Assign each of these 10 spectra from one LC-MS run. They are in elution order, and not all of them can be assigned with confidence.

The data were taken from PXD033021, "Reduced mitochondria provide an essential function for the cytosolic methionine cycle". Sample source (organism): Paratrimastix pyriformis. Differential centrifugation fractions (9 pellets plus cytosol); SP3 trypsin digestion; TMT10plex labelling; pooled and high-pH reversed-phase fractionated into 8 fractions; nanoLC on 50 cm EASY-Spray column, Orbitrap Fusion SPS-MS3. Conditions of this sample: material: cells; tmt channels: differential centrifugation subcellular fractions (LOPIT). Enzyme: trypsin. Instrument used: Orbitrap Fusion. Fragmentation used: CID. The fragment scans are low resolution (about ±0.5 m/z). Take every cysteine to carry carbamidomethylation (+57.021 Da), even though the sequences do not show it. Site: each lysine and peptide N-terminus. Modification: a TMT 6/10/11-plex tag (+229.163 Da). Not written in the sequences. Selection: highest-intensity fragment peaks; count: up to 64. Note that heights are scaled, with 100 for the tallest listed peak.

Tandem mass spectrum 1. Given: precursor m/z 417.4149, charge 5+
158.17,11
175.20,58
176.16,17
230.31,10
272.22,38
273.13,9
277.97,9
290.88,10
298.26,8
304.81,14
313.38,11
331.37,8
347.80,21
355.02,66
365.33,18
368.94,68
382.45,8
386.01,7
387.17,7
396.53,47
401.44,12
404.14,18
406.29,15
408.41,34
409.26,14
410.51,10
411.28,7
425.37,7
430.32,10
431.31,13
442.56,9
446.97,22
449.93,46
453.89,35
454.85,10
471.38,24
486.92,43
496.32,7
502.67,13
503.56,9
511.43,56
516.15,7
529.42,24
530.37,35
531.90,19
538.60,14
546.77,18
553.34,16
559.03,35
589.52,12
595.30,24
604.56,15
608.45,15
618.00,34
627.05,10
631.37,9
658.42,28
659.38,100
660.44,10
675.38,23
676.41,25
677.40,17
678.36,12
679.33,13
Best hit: LQHQLGDACHVGEHPR
Confidence: confident
Precursor error: +0.0 ppm
Measured neutral mass: 2082.038 Da
Annotated peaks:
158.17,11 (unknown)
175.20,58 (y1)
176.16,17 (unknown)
230.31,10 (unknown)
272.22,38 (y2)
273.13,9 (unknown)
277.97,9 (unknown)
290.88,10 (unknown)
298.26,8 (unknown)
304.81,14 (b3^2)
313.38,11 (unknown)
331.37,8 (unknown)
347.80,21 (unknown)
355.02,66 (y9^3)
365.33,18 (unknown)
368.94,68 (b4^2)
382.45,8 (unknown)
386.01,7 (unknown)
387.17,7 (unknown)
396.53,47 (unknown)
401.44,12 (unknown)
404.14,18 (unknown)
406.29,15 (unknown)
408.41,34 (unknown)
409.26,14 (unknown)
410.51,10 (unknown)
411.28,7 (unknown)
425.37,7 (b5^2)
430.32,10 (unknown)
431.31,13 (unknown)
442.56,9 (unknown)
446.97,22 (unknown)
449.93,46 (y12^3)
453.89,35 (b6^2)
454.85,10 (unknown)
471.38,24 (b2)
486.92,43 (unknown)
496.32,7 (y8^2)
502.67,13 (unknown)
503.56,9 (unknown)
511.43,56 (b7^2)
516.15,7 (b12^3)
529.42,24 (unknown)
530.37,35 (unknown)
531.90,19 (y9^2)
538.60,14 (unknown)
546.77,18 (b8^2)
553.34,16 (unknown)
559.03,35 (b13^3)
589.52,12 (y10^2)
595.30,24 (y5)
604.56,15 (unknown)
608.45,15 (b3)
618.00,34 (y11^2)
627.05,10 (b9^2)
631.37,9 (unknown)
658.42,28 (unknown)
659.38,100 (unknown)
660.44,10 (unknown)
675.38,23 (unknown)
676.41,25 (y6-H2O)
677.40,17 (unknown)
678.36,12 (unknown)
679.33,13 (unknown)

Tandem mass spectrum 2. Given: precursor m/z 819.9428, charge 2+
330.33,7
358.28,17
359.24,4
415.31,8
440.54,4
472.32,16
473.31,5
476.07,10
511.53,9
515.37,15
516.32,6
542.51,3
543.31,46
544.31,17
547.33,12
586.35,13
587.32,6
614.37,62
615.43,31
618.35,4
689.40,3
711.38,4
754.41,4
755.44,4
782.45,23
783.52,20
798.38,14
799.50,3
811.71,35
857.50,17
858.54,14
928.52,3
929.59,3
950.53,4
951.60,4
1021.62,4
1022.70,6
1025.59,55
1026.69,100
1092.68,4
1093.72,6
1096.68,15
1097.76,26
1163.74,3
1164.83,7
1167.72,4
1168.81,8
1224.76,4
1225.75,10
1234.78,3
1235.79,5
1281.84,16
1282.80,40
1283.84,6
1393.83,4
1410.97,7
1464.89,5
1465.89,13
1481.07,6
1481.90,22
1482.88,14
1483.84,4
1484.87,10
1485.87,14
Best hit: unknown
Measured neutral mass: 1637.871 Da

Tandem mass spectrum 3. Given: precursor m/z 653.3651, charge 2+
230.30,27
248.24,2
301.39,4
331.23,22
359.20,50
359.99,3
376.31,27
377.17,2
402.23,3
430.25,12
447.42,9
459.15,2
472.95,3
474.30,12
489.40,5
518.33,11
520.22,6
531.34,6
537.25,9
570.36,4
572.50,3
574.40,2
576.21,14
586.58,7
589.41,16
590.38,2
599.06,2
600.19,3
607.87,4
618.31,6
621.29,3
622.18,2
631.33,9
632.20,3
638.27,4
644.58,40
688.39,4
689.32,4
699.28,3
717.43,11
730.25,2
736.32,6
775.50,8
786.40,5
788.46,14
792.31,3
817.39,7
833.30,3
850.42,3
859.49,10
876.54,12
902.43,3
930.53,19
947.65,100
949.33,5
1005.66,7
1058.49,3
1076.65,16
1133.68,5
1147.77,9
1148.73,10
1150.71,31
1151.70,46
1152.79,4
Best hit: EPNCSIK
Confidence: fairly confident
Precursor error: -0.6 ppm
Measured neutral mass: 1304.716 Da
Annotated peaks:
230.30,27 (unknown)
248.24,2 (unknown)
301.39,4 (unknown)
331.23,22 (a1)
359.20,50 (b1)
359.99,3 (unknown)
376.31,27 (y1)
377.17,2 (y1 iso1)
402.23,3 (unknown)
430.25,12 (unknown)
447.42,9 (unknown)
459.15,2 (unknown)
472.95,3 (unknown)
474.30,12 (y6^2)
489.40,5 (y2)
518.33,11 (unknown)
520.22,6 (unknown)
531.34,6 (unknown)
537.25,9 (unknown)
570.36,4 (b3)
572.50,3 (unknown)
574.40,2 (unknown)
576.21,14 (unknown)
586.58,7 (unknown)
589.41,16 (unknown)
590.38,2 (unknown)
599.06,2 (unknown)
600.19,3 (unknown)
607.87,4 (unknown)
618.31,6 (unknown)
621.29,3 (unknown)
622.18,2 (unknown)
631.33,9 (unknown)
632.20,3 (unknown)
638.27,4 (unknown)
644.58,40 (prec-H2O^2)
688.39,4 (unknown)
689.32,4 (unknown)
699.28,3 (unknown)
717.43,11 (unknown)
730.25,2 (b4)
736.32,6 (unknown)
775.50,8 (unknown)
786.40,5 (unknown)
788.46,14 (unknown)
792.31,3 (unknown)
817.39,7 (b5)
833.30,3 (unknown)
850.42,3 (y5)
859.49,10 (unknown)
876.54,12 (unknown)
902.43,3 (unknown)
930.53,19 (b6)
947.65,100 (y6)
949.33,5 (unknown)
1005.66,7 (unknown)
1058.49,3 (unknown)
1076.65,16 (unknown)
1133.68,5 (unknown)
1147.77,9 (unknown)
1148.73,10 (unknown)
1150.71,31 (unknown)
1151.70,46 (unknown)
1152.79,4 (unknown)

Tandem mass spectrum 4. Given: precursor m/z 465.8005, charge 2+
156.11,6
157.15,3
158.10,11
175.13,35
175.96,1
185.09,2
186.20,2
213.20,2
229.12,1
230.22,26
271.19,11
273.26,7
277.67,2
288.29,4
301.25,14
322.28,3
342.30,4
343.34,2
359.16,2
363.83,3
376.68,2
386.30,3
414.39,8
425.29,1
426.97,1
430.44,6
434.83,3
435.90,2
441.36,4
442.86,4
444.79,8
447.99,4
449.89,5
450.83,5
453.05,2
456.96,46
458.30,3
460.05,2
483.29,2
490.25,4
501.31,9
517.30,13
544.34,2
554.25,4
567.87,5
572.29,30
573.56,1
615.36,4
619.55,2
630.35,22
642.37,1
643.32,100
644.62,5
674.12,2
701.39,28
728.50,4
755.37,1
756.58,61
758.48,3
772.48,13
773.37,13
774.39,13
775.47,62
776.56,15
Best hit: ALSAALR
Confidence: fairly confident
Precursor error: +0.4 ppm
Measured neutral mass: 929.586 Da
Annotated peaks:
156.11,6 (unknown)
157.15,3 (unknown)
158.10,11 (y1-NH3)
175.13,35 (y1)
175.96,1 (unknown)
185.09,2 (unknown)
186.20,2 (unknown)
213.20,2 (unknown)
229.12,1 (unknown)
230.22,26 (unknown)
271.19,11 (y2-NH3)
273.26,7 (a1)
277.67,2 (unknown)
288.29,4 (y2)
301.25,14 (b1)
322.28,3 (unknown)
342.30,4 (y3-NH3)
343.34,2 (unknown)
359.16,2 (y3)
363.83,3 (unknown)
376.68,2 (unknown)
386.30,3 (a2)
414.39,8 (b2)
425.29,1 (unknown)
426.97,1 (unknown)
430.44,6 (unknown)
434.83,3 (unknown)
435.90,2 (unknown)
441.36,4 (unknown)
442.86,4 (unknown)
444.79,8 (unknown)
447.99,4 (unknown)
449.89,5 (unknown)
450.83,5 (unknown)
453.05,2 (unknown)
456.96,46 (prec-H2O^2)
458.30,3 (unknown)
460.05,2 (unknown)
483.29,2 (b3-H2O)
490.25,4 (unknown)
501.31,9 (b3)
517.30,13 (y5)
544.34,2 (a4)
554.25,4 (b4-H2O)
567.87,5 (unknown)
572.29,30 (b4)
573.56,1 (unknown)
615.36,4 (a5)
619.55,2 (unknown)
630.35,22 (y6)
642.37,1 (unknown)
643.32,100 (b5)
644.62,5 (unknown)
674.12,2 (unknown)
701.39,28 (unknown)
728.50,4 (a6)
755.37,1 (unknown)
756.58,61 (b6)
758.48,3 (unknown)
772.48,13 (unknown)
773.37,13 (unknown)
774.39,13 (unknown)
775.47,62 (unknown)
776.56,15 (unknown)

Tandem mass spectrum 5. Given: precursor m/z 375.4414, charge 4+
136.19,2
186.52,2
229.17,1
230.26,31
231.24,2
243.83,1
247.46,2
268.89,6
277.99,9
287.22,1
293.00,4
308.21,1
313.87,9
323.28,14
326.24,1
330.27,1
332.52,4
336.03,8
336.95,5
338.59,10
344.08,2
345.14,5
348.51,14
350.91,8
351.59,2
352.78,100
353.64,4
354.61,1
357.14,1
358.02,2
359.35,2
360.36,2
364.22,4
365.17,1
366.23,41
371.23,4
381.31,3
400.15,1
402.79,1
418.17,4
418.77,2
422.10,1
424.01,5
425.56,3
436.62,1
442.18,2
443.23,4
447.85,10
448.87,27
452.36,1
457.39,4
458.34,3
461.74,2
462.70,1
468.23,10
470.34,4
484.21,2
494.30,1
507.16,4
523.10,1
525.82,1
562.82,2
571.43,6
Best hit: no confident match
Measured neutral mass: 1497.736 Da

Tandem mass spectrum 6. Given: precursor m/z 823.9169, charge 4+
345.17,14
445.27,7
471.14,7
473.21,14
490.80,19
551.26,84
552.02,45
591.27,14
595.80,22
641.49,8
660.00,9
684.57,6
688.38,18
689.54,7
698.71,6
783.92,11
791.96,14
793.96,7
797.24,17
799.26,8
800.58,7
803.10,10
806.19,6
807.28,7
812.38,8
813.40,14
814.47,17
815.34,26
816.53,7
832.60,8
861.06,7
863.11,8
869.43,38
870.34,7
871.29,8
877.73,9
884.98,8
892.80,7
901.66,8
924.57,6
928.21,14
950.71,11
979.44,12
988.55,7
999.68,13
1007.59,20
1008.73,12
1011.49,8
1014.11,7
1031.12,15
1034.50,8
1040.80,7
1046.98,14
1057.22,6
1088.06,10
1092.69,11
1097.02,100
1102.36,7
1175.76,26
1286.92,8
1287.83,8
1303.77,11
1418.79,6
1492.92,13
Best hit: TLEDGSFLSVTESVERPDCPPRPGYVR
Confidence: fairly confident
Precursor error: -0.4 ppm
Measured neutral mass: 3291.638 Da
Annotated peaks:
345.17,14 (unknown)
445.27,7 (unknown)
471.14,7 (y8^2)
473.21,14 (unknown)
490.80,19 (unknown)
551.26,84 (y9^2)
552.02,45 (unknown)
591.27,14 (y5)
595.80,22 (y15^3)
641.49,8 (unknown)
660.00,9 (unknown)
684.57,6 (unknown)
688.38,18 (b4)
689.54,7 (b4 iso1)
698.71,6 (unknown)
783.92,11 (unknown)
791.96,14 (unknown)
793.96,7 (unknown)
797.24,17 (unknown)
799.26,8 (unknown)
800.58,7 (unknown)
803.10,10 (unknown)
806.19,6 (unknown)
807.28,7 (unknown)
812.38,8 (unknown)
813.40,14 (unknown)
814.47,17 (b6-H2O)
815.34,26 (unknown)
816.53,7 (unknown)
832.60,8 (b6)
861.06,7 (unknown)
863.11,8 (unknown)
869.43,38 (y23^3)
870.34,7 (unknown)
871.29,8 (unknown)
877.73,9 (unknown)
884.98,8 (unknown)
892.80,7 (y15^2)
901.66,8 (unknown)
924.57,6 (y8-NH3)
928.21,14 (unknown)
950.71,11 (y25^3)
979.44,12 (b7)
988.55,7 (unknown)
999.68,13 (unknown)
1007.59,20 (unknown)
1008.73,12 (unknown)
1011.49,8 (unknown)
1014.11,7 (unknown)
1031.12,15 (unknown)
1034.50,8 (unknown)
1040.80,7 (unknown)
1046.98,14 (unknown)
1057.22,6 (unknown)
1088.06,10 (unknown)
1092.69,11 (b8 or y19-NH3^2)
1097.02,100 (b18^2)
1102.36,7 (unknown)
1175.76,26 (unknown)
1286.92,8 (unknown)
1287.83,8 (unknown)
1303.77,11 (unknown)
1418.79,6 (unknown)
1492.92,13 (unknown)

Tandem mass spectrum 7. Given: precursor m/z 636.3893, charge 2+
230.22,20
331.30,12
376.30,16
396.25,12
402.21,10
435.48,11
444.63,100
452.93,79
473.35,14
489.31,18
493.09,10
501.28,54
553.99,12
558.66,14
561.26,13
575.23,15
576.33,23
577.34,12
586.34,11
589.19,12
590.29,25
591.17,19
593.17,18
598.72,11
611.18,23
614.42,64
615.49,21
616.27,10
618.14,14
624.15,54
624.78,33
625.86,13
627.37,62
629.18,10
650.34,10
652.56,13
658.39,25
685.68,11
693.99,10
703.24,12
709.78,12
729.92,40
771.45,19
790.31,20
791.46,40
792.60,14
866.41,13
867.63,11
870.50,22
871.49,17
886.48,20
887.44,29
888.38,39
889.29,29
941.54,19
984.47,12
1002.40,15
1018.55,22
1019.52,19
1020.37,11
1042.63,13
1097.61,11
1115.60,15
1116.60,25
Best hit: TAVLPCLLR
Confidence: confident
Precursor error: +0.5 ppm
Measured neutral mass: 1270.764 Da
Annotated peaks:
230.22,20 (unknown)
331.30,12 (b1)
376.30,16 (unknown)
396.25,12 (unknown)
402.21,10 (b2)
435.48,11 (unknown)
444.63,100 (unknown)
452.93,79 (unknown)
473.35,14 (a3)
489.31,18 (unknown)
493.09,10 (unknown)
501.28,54 (b3)
553.99,12 (unknown)
558.66,14 (unknown)
561.26,13 (y4)
575.23,15 (unknown)
576.33,23 (unknown)
577.34,12 (unknown)
586.34,11 (unknown)
589.19,12 (unknown)
590.29,25 (unknown)
591.17,19 (unknown)
593.17,18 (unknown)
598.72,11 (unknown)
611.18,23 (unknown)
614.42,64 (b4)
615.49,21 (b4 iso1)
616.27,10 (unknown)
618.14,14 (unknown)
624.15,54 (unknown)
624.78,33 (unknown)
625.86,13 (unknown)
627.37,62 (prec-H2O^2)
629.18,10 (unknown)
650.34,10 (unknown)
652.56,13 (unknown)
658.39,25 (y5)
685.68,11 (unknown)
693.99,10 (unknown)
703.24,12 (unknown)
709.78,12 (unknown)
729.92,40 (unknown)
771.45,19 (y6)
790.31,20 (unknown)
791.46,40 (unknown)
792.60,14 (unknown)
866.41,13 (unknown)
867.63,11 (unknown)
870.50,22 (y7)
871.49,17 (unknown)
886.48,20 (unknown)
887.44,29 (unknown)
888.38,39 (unknown)
889.29,29 (unknown)
941.54,19 (y8)
984.47,12 (unknown)
1002.40,15 (unknown)
1018.55,22 (unknown)
1019.52,19 (unknown)
1020.37,11 (unknown)
1042.63,13 (unknown)
1097.61,11 (b8)
1115.60,15 (unknown)
1116.60,25 (unknown)

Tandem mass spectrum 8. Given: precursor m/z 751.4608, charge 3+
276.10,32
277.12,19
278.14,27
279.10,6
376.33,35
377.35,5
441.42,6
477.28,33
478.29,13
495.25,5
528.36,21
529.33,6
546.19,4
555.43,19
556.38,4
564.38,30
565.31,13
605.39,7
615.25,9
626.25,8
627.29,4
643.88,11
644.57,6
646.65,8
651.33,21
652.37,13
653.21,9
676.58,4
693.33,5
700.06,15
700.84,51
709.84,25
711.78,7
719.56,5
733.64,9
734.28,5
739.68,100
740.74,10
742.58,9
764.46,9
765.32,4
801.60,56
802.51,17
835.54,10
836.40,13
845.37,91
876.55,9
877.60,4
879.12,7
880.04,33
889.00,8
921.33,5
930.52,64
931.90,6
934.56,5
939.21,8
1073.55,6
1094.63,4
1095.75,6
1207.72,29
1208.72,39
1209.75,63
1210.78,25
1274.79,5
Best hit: LLVPPPAASAASLALSSTK
Confidence: fairly confident
Precursor error: +2.2 ppm
Measured neutral mass: 2251.361 Da
Annotated peaks:
276.10,32 (unknown)
277.12,19 (unknown)
278.14,27 (unknown)
279.10,6 (unknown)
376.33,35 (y1)
377.35,5 (y1 iso1)
441.42,6 (unknown)
477.28,33 (y2)
478.29,13 (y2 iso1)
495.25,5 (unknown)
528.36,21 (unknown)
529.33,6 (unknown)
546.19,4 (unknown)
555.43,19 (b3)
556.38,4 (b3 iso1)
564.38,30 (y3)
565.31,13 (y3 iso1)
605.39,7 (unknown)
615.25,9 (unknown)
626.25,8 (unknown)
627.29,4 (unknown)
643.88,11 (b12-H2O^2)
644.57,6 (unknown)
646.65,8 (unknown)
651.33,21 (y4)
652.37,13 (unknown)
653.21,9 (unknown)
676.58,4 (unknown)
693.33,5 (unknown)
700.06,15 (unknown)
700.84,51 (unknown)
709.84,25 (b13^2)
711.78,7 (unknown)
719.56,5 (unknown)
733.64,9 (unknown)
734.28,5 (unknown)
739.68,100 (unknown)
740.74,10 (unknown)
742.58,9 (unknown)
764.46,9 (y5)
765.32,4 (y5 iso1)
801.60,56 (b15^2)
802.51,17 (unknown)
835.54,10 (y6)
836.40,13 (unknown)
845.37,91 (b16^2)
876.55,9 (unknown)
877.60,4 (unknown)
879.12,7 (unknown)
880.04,33 (unknown)
889.00,8 (b17^2)
921.33,5 (unknown)
930.52,64 (unknown)
931.90,6 (unknown)
934.56,5 (unknown)
939.21,8 (b18^2)
1073.55,6 (unknown)
1094.63,4 (unknown)
1095.75,6 (unknown)
1207.72,29 (unknown)
1208.72,39 (unknown)
1209.75,63 (unknown)
1210.78,25 (unknown)
1274.79,5 (unknown)

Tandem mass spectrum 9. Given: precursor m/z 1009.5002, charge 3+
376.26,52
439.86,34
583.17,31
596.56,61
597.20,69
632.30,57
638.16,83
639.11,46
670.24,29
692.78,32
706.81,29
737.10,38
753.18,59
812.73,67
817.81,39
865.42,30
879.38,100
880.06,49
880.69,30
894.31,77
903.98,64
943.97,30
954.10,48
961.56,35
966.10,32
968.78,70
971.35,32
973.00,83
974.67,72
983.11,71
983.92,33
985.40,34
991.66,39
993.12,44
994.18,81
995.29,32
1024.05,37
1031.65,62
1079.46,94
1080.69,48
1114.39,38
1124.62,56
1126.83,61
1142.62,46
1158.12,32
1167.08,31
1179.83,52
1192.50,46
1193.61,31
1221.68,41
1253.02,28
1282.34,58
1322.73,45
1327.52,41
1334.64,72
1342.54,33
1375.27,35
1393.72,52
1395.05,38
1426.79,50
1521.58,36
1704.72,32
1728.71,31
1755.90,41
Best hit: WCCDDLLAAWLATGGLDGALPTHQR
Confidence: confident
Precursor error: +1.5 ppm
Measured neutral mass: 3025.479 Da
Annotated peaks:
376.26,52 (unknown)
439.86,34 (unknown)
583.17,31 (unknown)
596.56,61 (unknown)
597.20,69 (unknown)
632.30,57 (unknown)
638.16,83 (y5)
639.11,46 (unknown)
670.24,29 (unknown)
692.78,32 (unknown)
706.81,29 (unknown)
737.10,38 (unknown)
753.18,59 (unknown)
812.73,67 (unknown)
817.81,39 (unknown)
865.42,30 (y24-H2O^3 or y24-NH3^3)
879.38,100 (y8)
880.06,49 (unknown)
880.69,30 (unknown)
894.31,77 (unknown)
903.98,64 (unknown)
943.97,30 (unknown)
954.10,48 (unknown)
961.56,35 (unknown)
966.10,32 (unknown)
968.78,70 (unknown)
971.35,32 (unknown)
973.00,83 (unknown)
974.67,72 (y19^2)
983.11,71 (unknown)
983.92,33 (unknown)
985.40,34 (unknown)
991.66,39 (unknown)
993.12,44 (unknown)
994.18,81 (unknown)
995.29,32 (unknown)
1024.05,37 (unknown)
1031.65,62 (unknown)
1079.46,94 (b6)
1080.69,48 (unknown)
1114.39,38 (unknown)
1124.62,56 (unknown)
1126.83,61 (unknown)
1142.62,46 (unknown)
1158.12,32 (unknown)
1167.08,31 (unknown)
1179.83,52 (unknown)
1192.50,46 (b7)
1193.61,31 (b7 iso1)
1221.68,41 (y12)
1253.02,28 (unknown)
1282.34,58 (unknown)
1322.73,45 (y13)
1327.52,41 (unknown)
1334.64,72 (b9)
1342.54,33 (unknown)
1375.27,35 (unknown)
1393.72,52 (y14)
1395.05,38 (unknown)
1426.79,50 (b24^2)
1521.58,36 (unknown)
1704.72,32 (b12)
1728.71,31 (unknown)
1755.90,41 (unknown)

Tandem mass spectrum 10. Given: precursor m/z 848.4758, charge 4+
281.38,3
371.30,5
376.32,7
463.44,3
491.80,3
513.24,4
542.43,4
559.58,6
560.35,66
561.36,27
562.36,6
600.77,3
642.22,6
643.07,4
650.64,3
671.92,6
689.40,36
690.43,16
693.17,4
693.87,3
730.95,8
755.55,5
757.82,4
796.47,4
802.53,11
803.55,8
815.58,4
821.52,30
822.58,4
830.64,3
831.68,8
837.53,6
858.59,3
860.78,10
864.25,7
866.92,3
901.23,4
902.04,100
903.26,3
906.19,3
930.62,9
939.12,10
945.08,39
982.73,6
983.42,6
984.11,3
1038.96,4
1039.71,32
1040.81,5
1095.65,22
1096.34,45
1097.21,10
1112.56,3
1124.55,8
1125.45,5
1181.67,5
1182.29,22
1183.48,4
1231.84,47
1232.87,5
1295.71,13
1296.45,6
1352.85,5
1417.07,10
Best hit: TIESVNVLITTYRDELLGDVQIEPSK
Confidence: confident
Precursor error: +1.2 ppm
Measured neutral mass: 3389.874 Da
Annotated peaks:
281.38,3 (unknown)
371.30,5 (unknown)
376.32,7 (y1)
463.44,3 (y2)
491.80,3 (unknown)
513.24,4 (unknown)
542.43,4 (y3-H2O)
559.58,6 (unknown)
560.35,66 (y3)
561.36,27 (y3 iso1)
562.36,6 (unknown)
600.77,3 (unknown)
642.22,6 (unknown)
643.07,4 (unknown)
650.64,3 (unknown)
671.92,6 (unknown)
689.40,36 (y4)
690.43,16 (y4 iso1)
693.17,4 (unknown)
693.87,3 (unknown)
730.95,8 (unknown)
755.55,5 (unknown)
757.82,4 (unknown)
796.47,4 (unknown)
802.53,11 (y5)
803.55,8 (unknown)
815.58,4 (unknown)
821.52,30 (unknown)
822.58,4 (unknown)
830.64,3 (unknown)
831.68,8 (unknown)
837.53,6 (unknown)
858.59,3 (unknown)
860.78,10 (b13^2)
864.25,7 (unknown)
866.92,3 (unknown)
901.23,4 (unknown)
902.04,100 (unknown)
903.26,3 (unknown)
906.19,3 (unknown)
930.62,9 (y6)
939.12,10 (unknown)
945.08,39 (unknown)
982.73,6 (b15^2)
983.42,6 (unknown)
984.11,3 (unknown)
1038.96,4 (unknown)
1039.71,32 (unknown)
1040.81,5 (unknown)
1095.65,22 (b17^2)
1096.34,45 (unknown)
1097.21,10 (unknown)
1112.56,3 (unknown)
1124.55,8 (b18^2)
1125.45,5 (unknown)
1181.67,5 (unknown)
1182.29,22 (unknown)
1183.48,4 (unknown)
1231.84,47 (unknown)
1232.87,5 (unknown)
1295.71,13 (unknown)
1296.45,6 (unknown)
1352.85,5 (unknown)
1417.07,10 (unknown)